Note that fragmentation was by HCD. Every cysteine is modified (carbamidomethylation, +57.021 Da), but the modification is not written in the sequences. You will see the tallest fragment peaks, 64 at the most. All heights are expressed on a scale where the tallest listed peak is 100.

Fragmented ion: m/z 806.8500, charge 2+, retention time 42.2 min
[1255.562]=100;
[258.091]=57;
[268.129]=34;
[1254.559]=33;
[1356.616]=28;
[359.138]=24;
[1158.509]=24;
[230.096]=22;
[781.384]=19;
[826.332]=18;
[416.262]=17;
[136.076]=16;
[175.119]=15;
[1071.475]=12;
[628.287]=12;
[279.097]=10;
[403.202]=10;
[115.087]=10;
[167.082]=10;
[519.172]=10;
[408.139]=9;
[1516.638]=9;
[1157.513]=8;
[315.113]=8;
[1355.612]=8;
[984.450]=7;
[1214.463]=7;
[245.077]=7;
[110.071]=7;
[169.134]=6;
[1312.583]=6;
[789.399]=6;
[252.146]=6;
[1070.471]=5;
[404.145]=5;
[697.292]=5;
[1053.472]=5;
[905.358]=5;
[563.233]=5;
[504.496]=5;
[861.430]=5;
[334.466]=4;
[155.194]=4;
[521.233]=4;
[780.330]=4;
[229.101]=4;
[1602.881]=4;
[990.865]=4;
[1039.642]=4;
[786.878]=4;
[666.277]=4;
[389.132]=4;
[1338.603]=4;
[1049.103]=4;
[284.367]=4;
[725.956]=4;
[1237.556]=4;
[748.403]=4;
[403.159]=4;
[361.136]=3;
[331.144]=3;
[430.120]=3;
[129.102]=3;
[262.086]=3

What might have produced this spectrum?
1) PCTPSSSDYSDLQR 99%

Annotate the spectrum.
b2 at 258.091 | y11 at 1254.559 | b3 at 359.138 | a2 at 230.096 | y6 at 781.384 | y3 at 416.262 | Imm-Y at 136.076 | y1 at 175.119 | y10 at 1157.513 | y12 at 1355.612 | y9 at 1070.471 | a3 at 331.144

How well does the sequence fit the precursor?
The calculated m/z comes out at 806.8490, for an error of +1.2 ppm.